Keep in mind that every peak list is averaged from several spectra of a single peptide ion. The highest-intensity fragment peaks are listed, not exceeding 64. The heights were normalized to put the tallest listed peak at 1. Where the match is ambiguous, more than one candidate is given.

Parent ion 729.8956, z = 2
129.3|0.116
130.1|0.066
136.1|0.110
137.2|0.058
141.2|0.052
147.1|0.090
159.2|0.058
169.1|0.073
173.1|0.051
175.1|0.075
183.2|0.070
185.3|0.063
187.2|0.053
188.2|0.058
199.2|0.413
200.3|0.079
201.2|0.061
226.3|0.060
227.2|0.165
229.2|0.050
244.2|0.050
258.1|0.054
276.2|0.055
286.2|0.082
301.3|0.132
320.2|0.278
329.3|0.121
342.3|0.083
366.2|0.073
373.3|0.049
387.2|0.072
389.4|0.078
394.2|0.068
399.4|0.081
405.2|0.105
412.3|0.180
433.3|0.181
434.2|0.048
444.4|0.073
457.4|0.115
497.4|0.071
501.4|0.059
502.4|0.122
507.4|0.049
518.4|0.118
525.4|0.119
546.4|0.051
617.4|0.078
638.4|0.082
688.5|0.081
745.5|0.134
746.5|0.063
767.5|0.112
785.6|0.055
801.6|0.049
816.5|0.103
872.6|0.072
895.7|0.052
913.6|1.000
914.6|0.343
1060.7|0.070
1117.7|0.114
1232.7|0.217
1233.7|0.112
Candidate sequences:
1. IIDGFPAGADILEK [confident]
Mods: none
Molecular formula: C67H107N15O21
Monoisotopic mass: 1457.7766 Da
Bonds covered: 12 of 13
Fragment annotation:
129.3|0.116 unknown
130.1|0.066 unknown
136.1|0.110 unknown
137.2|0.058 unknown
141.2|0.052 unknown
147.1|0.090 y1
159.2|0.058 unknown
169.1|0.073 unknown
173.1|0.051 unknown
175.1|0.075 unknown
183.2|0.070 unknown
185.3|0.063 unknown
187.2|0.053 unknown
188.2|0.058 unknown
199.2|0.413 a2
200.3|0.079 unknown
201.2|0.061 unknown
226.3|0.060 unknown
227.2|0.165 b2
229.2|0.050 unknown
244.2|0.050 unknown
258.1|0.054 y2-H2O
276.2|0.055 y2
286.2|0.082 unknown
301.3|0.132 unknown
320.2|0.278 unknown
329.3|0.121 unknown
342.3|0.083 b3
366.2|0.073 unknown
373.3|0.049 y7²⁺
387.2|0.072 unknown
389.4|0.078 y3
394.2|0.068 unknown
399.4|0.081 b4
405.2|0.105 unknown
412.3|0.180 unknown
433.3|0.181 unknown
434.2|0.048 unknown
444.4|0.073 unknown
457.4|0.115 y9²⁺
497.4|0.071 unknown
501.4|0.059 unknown
502.4|0.122 y4
507.4|0.049 unknown
518.4|0.118 a5
525.4|0.119 unknown
546.4|0.051 b5
617.4|0.078 y5
638.4|0.082 unknown
688.5|0.081 y6
745.5|0.134 y7
746.5|0.063 y7 13C
767.5|0.112 unknown
785.6|0.055 unknown
801.6|0.049 unknown
816.5|0.103 y8
872.6|0.072 unknown
895.7|0.052 y9-H2O
913.6|1.000 y9
914.6|0.343 y9 13C
1060.7|0.070 y10
1117.7|0.114 y11
1232.7|0.217 y12
1233.7|0.112 y12 13C

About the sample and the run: The sample was prepared from Zea mays. Fragmentation used: HCD. MS2 resolution: low (0.5 m/z tolerance).